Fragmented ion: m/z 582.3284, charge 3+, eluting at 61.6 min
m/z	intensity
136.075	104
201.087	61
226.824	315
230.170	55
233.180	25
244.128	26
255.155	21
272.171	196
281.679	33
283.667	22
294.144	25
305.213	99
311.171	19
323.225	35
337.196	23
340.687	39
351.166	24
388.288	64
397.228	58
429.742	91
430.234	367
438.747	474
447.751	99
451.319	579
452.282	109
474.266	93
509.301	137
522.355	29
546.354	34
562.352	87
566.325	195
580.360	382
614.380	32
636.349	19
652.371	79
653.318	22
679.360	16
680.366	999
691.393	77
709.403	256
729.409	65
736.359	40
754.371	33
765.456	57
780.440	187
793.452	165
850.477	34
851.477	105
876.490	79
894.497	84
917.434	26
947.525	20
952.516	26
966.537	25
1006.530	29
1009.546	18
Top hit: [+304.2071]-FGGNLTAAEEK[+304.2071]
Confidence: 0.99
Alternative assignments: none
Modifications: a TMTpro tag on the N-terminus and a TMTpro tag on K11
Chemical formula: C65[13C]14H127N15[15N]4O24
Mass error: -1.1 ppm
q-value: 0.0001
Measured neutral mass: 1743.963 Da
Residues whose order the peaks leave open: none
Fragment annotation: {"451.319": "y1", "580.360": "y2", "709.403": "y3", "780.440": "y4", "851.477": "y5", "952.516": "y6", "452.282": "b1", "509.301": "b2", "566.325": "b3", "680.366": "b4", "793.452": "b5", "894.497": "b6", "562.352": "y2-H2O", "281.679": "y2-H2O 2+", "691.393": "y3-H2O", "876.490": "b6-H2O", "947.525": "b7-H2O", "652.371": "a4", "765.456": "a5", "201.087": "internal-AE", "244.128": "internal-TAA", "305.213": "tag ion"}

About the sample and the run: Digestion: trypsin. Data acquired on Orbitrap Fusion Lumos.